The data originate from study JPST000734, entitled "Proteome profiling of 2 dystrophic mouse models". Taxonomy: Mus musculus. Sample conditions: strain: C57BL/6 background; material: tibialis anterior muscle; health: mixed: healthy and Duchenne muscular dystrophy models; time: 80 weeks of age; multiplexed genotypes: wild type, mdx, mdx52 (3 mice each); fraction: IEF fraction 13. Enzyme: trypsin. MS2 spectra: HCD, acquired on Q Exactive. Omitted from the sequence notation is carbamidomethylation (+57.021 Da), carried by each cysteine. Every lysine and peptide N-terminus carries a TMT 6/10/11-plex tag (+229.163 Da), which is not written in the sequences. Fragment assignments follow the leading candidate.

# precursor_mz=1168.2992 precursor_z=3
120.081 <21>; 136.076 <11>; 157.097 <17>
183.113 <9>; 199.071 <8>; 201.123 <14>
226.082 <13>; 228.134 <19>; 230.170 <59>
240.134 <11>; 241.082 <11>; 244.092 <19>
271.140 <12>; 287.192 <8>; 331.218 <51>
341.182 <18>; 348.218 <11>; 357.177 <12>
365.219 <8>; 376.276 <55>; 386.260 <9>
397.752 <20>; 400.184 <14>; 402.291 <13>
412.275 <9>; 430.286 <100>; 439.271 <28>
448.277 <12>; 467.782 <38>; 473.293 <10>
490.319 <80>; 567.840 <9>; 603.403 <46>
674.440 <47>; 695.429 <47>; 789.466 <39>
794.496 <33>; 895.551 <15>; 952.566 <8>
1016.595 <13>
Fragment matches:
mz,ion
376.276,y1 +K
490.319,y2 +N
603.403,y3 +I
674.440,y4 +A
789.466,y5 +N[Deamidated]
1016.595,y7 +NL
331.218,b1 +T
430.286,b2 +V
695.429,b5 +PPA
794.496,b6 +V
895.551,b7 +T
952.566,b8 +G
473.293,y2-17
412.275,b2-18
402.291,a2
157.097,int GV
183.113,int VT-18
201.123,int VT
228.134,int IN
365.219,int VPPA
120.081,immonium F
230.170,tag ion
Match: TVPPAVTGVTFLSGGQSEEEASINLN[Deamidated]AINK
Estimated probability: 0.90
Modifications: deamidation on N26
Formula: C148[13C]8H254N36[15N]2O52
Calculated mass: 3501.8608 Da
Error: +4.3 ppm
Intensity explained: 73%
Bonds covered: 12 of 29
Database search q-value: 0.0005